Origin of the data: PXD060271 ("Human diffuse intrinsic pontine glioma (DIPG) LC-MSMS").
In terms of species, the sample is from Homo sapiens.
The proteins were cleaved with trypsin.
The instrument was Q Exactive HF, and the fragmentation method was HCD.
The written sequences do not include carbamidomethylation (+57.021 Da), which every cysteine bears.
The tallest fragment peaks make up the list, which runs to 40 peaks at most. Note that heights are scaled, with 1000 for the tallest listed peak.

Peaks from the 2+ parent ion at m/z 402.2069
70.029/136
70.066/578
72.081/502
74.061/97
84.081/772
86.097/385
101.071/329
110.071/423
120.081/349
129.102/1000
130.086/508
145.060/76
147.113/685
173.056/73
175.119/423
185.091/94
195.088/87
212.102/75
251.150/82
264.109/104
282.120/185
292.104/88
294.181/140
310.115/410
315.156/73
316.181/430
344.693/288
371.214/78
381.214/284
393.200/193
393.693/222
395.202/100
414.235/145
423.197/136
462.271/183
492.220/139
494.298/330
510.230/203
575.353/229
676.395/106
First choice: N[Deamidated]GHLSFK [very strong, 99%]
Mods: deamidation on N1; Chemical formula: C36H54N10O11; Monoisotopic mass: 802.3974 Da; Intensity explained: 71%; Taxon: Homo sapiens
Peak annotations: 129.102 = y1-H2O | 84.081 = immonium K-NH3 | 147.113 = y1 | 130.086 = y1-NH3 | 316.181 = y5 2+ | 110.071 = immonium H | 310.115 = b3 | 86.097 = immonium L/I | 120.081 = immonium F | 494.298 = y4 | 344.693 = y6 2+ | 381.214 = y3 | 393.693 = parent-NH3 2+ | 510.230 = b5 | 393.200 = parent-H2O 2+ | 282.120 = a3 | 294.181 = y2 | 492.220 = b5-H2O | 423.197 = b4 | 395.202 = a4 | 292.104 = b3-H2O | 195.088 = int(GH) | 251.150 = int(HL) | 145.060 = a2 | 212.102 = b4 2+ | 173.056 = b2